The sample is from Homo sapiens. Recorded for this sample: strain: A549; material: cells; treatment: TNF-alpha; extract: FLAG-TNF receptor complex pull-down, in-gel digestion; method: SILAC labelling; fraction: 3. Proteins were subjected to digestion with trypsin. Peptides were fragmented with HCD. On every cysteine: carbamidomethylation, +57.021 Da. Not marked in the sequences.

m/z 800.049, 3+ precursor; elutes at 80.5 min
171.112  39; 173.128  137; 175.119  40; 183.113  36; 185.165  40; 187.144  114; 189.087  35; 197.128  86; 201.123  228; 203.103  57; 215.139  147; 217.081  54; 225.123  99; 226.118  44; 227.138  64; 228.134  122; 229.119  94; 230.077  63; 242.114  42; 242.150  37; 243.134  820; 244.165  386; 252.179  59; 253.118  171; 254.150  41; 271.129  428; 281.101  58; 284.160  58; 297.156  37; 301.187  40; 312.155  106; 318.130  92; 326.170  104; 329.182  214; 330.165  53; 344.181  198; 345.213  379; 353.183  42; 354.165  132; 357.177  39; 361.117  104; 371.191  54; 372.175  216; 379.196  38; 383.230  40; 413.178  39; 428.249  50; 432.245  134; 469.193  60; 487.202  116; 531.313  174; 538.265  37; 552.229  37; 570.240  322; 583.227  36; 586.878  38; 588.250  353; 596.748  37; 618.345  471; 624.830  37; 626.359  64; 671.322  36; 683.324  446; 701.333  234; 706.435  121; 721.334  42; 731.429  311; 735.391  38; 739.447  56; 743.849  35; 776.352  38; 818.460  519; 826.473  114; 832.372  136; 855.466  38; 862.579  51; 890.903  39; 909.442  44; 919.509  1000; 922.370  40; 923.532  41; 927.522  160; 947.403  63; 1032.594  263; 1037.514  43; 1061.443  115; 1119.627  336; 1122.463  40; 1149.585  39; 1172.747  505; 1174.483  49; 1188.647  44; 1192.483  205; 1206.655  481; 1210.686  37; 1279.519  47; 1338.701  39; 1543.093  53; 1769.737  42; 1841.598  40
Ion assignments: 244.165 = y(2), 345.213 = y(3), 432.245 = y(4), 531.313 = y(5), 618.345 = y(6), 731.429 = y(7), 818.460 = y(8), 919.509 = y(9), 1032.594 = y(10), 1119.627 = y(11), 1206.655 = y(12), 271.129 = b(2), 372.175 = b(3), 487.202 = b(4), 588.250 = b(5), 701.333 = b(6), 832.372 = b(7), 947.403 = b(8), 1061.443 = b(9), 1192.483 = b(10), 1279.519 = b(11), 227.138 = y(2)-NH3, 1188.647 = y(12)-H2O, 253.118 = b(2)-H2O, 354.165 = b(3)-H2O, 469.193 = b(4)-H2O, 570.240 = b(5)-H2O, 683.324 = b(6)-H2O, 1174.483 = b(10)-H2O, 243.134 = a(2), 344.181 = a(3), 173.128 = int. SL-CO, 183.113 = int. SL-H2O, 187.144 = int. LT-CO, 189.087 = int. TS, 197.128 = int. LT-H2O, 201.123 = int. SL, 215.139 = int. LT, 217.081 = int. TD, 230.077 = int. DN, 312.155 = int. LTD-H2O, 318.130 = int. TDT, 330.165 = int. LTD, 361.117 = int. MDN
Call: (+42.01)-DLTDTLMDNMSSLTSLSVSTPK
Match probability: 0.99
PTMs: acetylation on the N-terminus; Theoretical neutral mass: 2397.1291 Da; Bond coverage: 19 of 21; Protein match: SCY1-like protein 2 (SCYL2, Q6P3W7); Position in protein: 718-739; Organism: Homo sapiens; Precursor neutral mass: 2397.125 Da; Residues whose order the peaks leave open: D1-L2, P21-K22